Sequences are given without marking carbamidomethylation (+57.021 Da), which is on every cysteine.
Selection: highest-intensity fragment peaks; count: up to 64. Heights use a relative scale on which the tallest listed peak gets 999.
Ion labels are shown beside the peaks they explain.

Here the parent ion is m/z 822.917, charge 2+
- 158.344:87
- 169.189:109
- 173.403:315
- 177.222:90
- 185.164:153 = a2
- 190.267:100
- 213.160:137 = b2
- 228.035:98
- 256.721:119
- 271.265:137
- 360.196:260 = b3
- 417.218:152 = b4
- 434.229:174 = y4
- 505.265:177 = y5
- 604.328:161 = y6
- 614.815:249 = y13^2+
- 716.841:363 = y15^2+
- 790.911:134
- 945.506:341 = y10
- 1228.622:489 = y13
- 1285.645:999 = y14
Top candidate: VIM[Oxidation]GPGENAGVVAATDK
Confidence: 90%
Lower-ranked matches: none found
Explained intensity: 75%
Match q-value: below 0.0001
Protein match: Phosphoribosylformylglycinamidine synthase subunit PurL (purL, A0A0D8FVE9)
Residues: 62-78
Species: Ferrimicrobium acidiphilum
Order taken from the database: V1-I2, P5-E7, N8-V11, A14-K17

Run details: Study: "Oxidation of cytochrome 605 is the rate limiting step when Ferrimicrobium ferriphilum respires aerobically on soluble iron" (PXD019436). The material is from Ferrimicrobium acidiphilum DSM 19497. Sample conditions: strain: DSM 19497; material: cells. The digest was prepared with trypsin. The peptide ions were fragmented by HCD; the mass spectrometer was Orbitrap Fusion.